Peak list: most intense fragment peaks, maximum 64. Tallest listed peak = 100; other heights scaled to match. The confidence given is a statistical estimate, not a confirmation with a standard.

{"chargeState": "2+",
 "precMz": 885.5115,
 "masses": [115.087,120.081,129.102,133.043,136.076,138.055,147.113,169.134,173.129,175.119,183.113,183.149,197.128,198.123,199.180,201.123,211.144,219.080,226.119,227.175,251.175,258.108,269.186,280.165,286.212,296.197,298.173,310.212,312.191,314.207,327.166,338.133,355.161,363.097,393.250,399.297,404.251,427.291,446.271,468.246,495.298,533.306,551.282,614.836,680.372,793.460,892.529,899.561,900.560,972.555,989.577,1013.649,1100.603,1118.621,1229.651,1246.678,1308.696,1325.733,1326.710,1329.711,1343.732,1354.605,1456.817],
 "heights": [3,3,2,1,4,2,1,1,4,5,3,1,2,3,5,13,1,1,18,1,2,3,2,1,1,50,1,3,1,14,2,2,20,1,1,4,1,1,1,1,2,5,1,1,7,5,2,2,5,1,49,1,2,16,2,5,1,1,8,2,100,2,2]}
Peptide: LSIIPQEPVLFSGTIR (40%) / ISIIPQEPVLFSATVR (35%) / ISIIPQEPVLFSASLR (15%)
More than one peptide fits the precursor and some of the fragments.
Peaks accounted for for the first candidate:
| m/z | ion |
|---|---|
| 175.12 | y1 |
| 446.27 | y4 |
| 533.31 | y5 |
| 680.37 | y6 |
| 793.46 | y7 |
| 892.53 | y8 |
| 989.58 | y9 |
| 495.30 | y9^2 |
| 1118.62 | y10 |
| 1246.68 | y11 |
| 1343.73 | y12 |
| 1456.82 | y13 |
| 201.12 | b2 |
| 314.21 | b3 |
| 427.29 | b4 |
| 972.56 | y9-NH3 |
| 1100.60 | y10-H2O |
| 1229.65 | y11-NH3 |
| 614.84 | y11-H2O^2 |
| 1325.73 | y12-H2O |
| 1326.71 | y12-NH3 |
| 183.11 | b2-H2O |
| 296.20 | b3-H2O |
| 173.13 | a2 |
| 286.21 | a3 |
| 399.30 | a4 |
| 169.13 | PV-CO internal |
| 183.15 | IP-CO internal |
| 197.13 | PV internal |
| 198.12 | PQ-CO internal |
| 199.18 | II-CO internal |
| 211.14 | IP internal |
| 226.12 | PQ internal |
| 227.18 | II internal |
| 258.11 | QE internal |
| 310.21 | PVL internal |
| 355.16 | PQE internal |
| 468.25 | IPQE internal |
| 551.28 | PQEPV internal |
| 120.08 | imm F |

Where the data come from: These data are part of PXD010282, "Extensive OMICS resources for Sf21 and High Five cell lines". Species listed for the study: Spodoptera frugiperda and Trichoplusia ni. Enzyme used for proteolysis: trypsin. The software merged each recognised isotope cluster into one peak at charge 1.